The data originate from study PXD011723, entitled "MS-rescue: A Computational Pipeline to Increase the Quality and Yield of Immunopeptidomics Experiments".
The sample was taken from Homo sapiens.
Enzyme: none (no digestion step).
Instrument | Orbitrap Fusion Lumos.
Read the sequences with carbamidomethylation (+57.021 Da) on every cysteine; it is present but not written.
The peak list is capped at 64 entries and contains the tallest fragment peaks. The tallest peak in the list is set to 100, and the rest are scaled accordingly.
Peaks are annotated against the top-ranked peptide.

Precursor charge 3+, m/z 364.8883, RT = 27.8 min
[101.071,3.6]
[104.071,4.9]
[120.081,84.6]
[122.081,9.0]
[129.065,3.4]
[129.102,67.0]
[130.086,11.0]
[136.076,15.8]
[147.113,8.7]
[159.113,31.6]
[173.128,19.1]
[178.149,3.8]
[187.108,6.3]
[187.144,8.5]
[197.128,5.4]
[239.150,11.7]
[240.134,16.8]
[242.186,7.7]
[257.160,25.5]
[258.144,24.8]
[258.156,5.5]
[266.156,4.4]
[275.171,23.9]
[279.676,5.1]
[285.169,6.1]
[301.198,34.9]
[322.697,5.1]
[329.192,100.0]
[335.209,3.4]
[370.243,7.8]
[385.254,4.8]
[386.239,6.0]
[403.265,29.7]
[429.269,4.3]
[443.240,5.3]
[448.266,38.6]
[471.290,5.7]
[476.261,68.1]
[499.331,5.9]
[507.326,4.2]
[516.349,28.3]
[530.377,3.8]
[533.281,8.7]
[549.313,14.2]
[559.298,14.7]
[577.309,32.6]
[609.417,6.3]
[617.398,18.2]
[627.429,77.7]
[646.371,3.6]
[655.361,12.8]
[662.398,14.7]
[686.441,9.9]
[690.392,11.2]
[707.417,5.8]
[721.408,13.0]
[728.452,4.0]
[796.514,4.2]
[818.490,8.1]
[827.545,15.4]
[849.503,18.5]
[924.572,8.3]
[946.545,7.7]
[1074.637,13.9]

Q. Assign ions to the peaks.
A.
y1 +K	147.113
y2 +Q	275.171
y3 +K	403.265
y4 +L	516.349
y5 +T	617.398
b2 +RT	258.156
b3 +A	329.192
b4 +F	476.261
b5 +T	577.309
b6 +L	690.392
b7 +K	818.490
b8 +Q	946.545
y1-H2O	129.102
y1-NH3	130.086
y2-H2O	257.160
y2-NH3	258.144
y3-H2O	385.254
y3-NH3	386.239
b5-H2O	559.298
a3	301.198
a4	448.266
a5	549.313
a6	662.398
internal-LK	242.186
internal-LKQ	370.243
internal-TLKQ	471.290
immonium Q	101.071
immonium F	120.081

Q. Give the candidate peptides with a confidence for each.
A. RTAFTLKQK (almost certain, 99%)

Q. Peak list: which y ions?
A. y1, y2, y3, y4 and y5.

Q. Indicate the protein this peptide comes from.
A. Schlafen family member 11 (SLFN11, Q7Z7L1), residues 489 to 497; the same sequence is also encoded elsewhere (other genes: 1).

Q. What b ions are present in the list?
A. b2, b3, b4, b5, b6, b7 and b8.